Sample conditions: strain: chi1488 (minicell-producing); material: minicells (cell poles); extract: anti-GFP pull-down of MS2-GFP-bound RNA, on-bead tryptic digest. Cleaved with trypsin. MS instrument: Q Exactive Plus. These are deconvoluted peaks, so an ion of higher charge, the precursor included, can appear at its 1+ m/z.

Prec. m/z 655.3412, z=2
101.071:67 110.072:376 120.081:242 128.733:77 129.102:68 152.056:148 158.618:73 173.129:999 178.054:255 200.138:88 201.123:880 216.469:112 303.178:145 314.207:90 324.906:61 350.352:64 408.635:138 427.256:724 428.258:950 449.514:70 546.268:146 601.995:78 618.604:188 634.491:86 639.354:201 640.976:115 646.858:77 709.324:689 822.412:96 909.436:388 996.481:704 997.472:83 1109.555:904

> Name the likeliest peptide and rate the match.
TVLSSIYQDQR
Chance of being right: 0.99

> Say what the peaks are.
imm(Q) 101.071, a2 173.129, b2 201.123, y2 303.178, b3 314.207, y4 546.268, y5 709.324, y6 822.412, y7 909.436, y8 996.481, y9 1109.555

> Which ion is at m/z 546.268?
The signal at m/z 546.268 corresponds to y4, namely the last 4 residues (QDQR), charge 1+.

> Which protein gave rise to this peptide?
Probable diguanylate cyclase DgcJ (dgcJ, P76237), residues 204 to 214.

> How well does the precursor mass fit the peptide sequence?
The calculated m/z comes out at 655.3410, for an error of +0.4 ppm.